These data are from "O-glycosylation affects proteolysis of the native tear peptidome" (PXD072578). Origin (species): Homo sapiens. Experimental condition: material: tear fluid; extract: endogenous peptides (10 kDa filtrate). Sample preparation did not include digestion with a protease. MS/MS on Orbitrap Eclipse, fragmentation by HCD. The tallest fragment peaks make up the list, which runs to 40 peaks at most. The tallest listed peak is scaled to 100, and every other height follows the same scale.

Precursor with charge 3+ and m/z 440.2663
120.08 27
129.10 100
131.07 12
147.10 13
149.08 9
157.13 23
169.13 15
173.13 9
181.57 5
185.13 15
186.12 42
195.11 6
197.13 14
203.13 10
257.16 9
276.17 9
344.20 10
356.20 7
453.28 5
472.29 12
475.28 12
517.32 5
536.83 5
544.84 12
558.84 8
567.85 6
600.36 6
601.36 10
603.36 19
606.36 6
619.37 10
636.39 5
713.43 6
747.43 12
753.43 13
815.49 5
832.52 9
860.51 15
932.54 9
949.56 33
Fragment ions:
606.36 → y5
753.43 → y6
949.56 → y8
475.28 → y8 2+
567.85 → y10 2+
603.36 → y11 2+
185.13 → b2
713.43 → b7
558.84 → b10 2+
932.54 → y8-NH3
157.13 → a2
257.16 → int(AGK)
344.20 → int(PVF)
472.29 → int(KPVF)
517.32 → int(KFQL)
619.37 → int(PVFKF)
747.43 → int(PVFKFQ)
120.08 → immonium F
Candidate peptides:
- LAGKPVFKFQLA: very strong
PTMs: none | Calculated monoisotopic mass: 1317.7809 Da | Bond coverage: 6 of 11 | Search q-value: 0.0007 | Protein match: Secretoglobin family 1D member 1 (SCGB1D1, O95968) | Species: Homo sapiens | Order not shown by the fragments: G3-K4, P5-V6, K8-Q10, L11-A12